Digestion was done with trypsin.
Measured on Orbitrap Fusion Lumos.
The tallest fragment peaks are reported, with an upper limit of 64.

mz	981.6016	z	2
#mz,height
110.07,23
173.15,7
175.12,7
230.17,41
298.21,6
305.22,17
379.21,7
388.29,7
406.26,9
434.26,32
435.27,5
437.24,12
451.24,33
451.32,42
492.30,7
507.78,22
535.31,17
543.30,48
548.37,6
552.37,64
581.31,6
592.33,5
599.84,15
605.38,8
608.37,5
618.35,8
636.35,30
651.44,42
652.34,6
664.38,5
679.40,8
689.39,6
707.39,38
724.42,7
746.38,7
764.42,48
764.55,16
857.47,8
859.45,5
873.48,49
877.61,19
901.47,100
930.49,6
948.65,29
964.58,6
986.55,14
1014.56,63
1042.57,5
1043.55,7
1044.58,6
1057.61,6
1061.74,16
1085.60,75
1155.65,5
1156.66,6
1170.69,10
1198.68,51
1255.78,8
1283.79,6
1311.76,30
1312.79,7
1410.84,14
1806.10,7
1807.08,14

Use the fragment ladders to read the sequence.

The 2+ precursor ion, m/z 981.6016, has neutral mass 1961.189 Da.

y ions, from the C-terminus, starting at water plus a proton (19.018):
y1 451.32: +432.30 = K(+304.21)
y2 552.37: +101.05 = T
y3 651.44: +99.07 = V
y5 877.61: +226.17 = tentatively L/I + L/I
y6 948.65: +71.04 = A
y7 1061.74: +113.09 = L/I
What remains between the final y ion and the whole peptide (MH+)? 900.46 = a stretch that the mass alone does not identify

b series | from N-terminus | start H+ (1.007):
b1 434.26: +433.25 = E with the terminal +304.21
b2 535.31: +101.05 = T
b3 636.35: +101.04 = T
b4 707.39: +71.04 = A
b5 764.42: +57.03 = G
b6 901.47: +137.05 = H
b7 1014.56: +113.09 = L/I
b8 1085.60: +71.04 = A
b9 1198.68: +113.08 = L/I
b10 1311.76: +113.08 = L/I
b11 1410.84: +99.08 = V
Gap from the last b ion to MH+ - H2O: 533.35 = a gap that fits K(+304.21) + T (order open)

The spectrum is assigned to [TMTpro]-ETTAGHLALLVTK[TMTpro], calculated mass 1961.181 Da. Caveat: nothing in these steps tells L from I.

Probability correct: 99%
Peaks accounted for: 451.32 (y1 +K[TMTpro]), 552.37 (y2 +T), 651.44 (y3 +V), 877.61 (y5 +LL), 948.65 (y6 +A), 1061.74 (y7 +L), 434.26 (b1 +[TMTpro]-E), 535.31 (b2 +T), 636.35 (b3 +T), 707.39 (b4 +A), 764.42 (b5 +G), 901.47 (b6 +H), 451.24 (b6^2), 1014.56 (b7 +L), 507.78 (b7^2), 1085.60 (b8 +A), 543.30 (b8^2), 1198.68 (b9 +L), 599.84 (b9^2), 1311.76 (b10 +L), 1410.84 (b11 +V), 618.35 (b3-18), 689.39 (b4-18), 406.26 (a1), 679.40 (a4), 873.48 (a6), 1170.69 (a9), 298.21 (int(LAL)), 379.21 (int(AGHL)), 435.27 (int(HLAL)), 110.07 (imm. H), 305.22 (intact tag)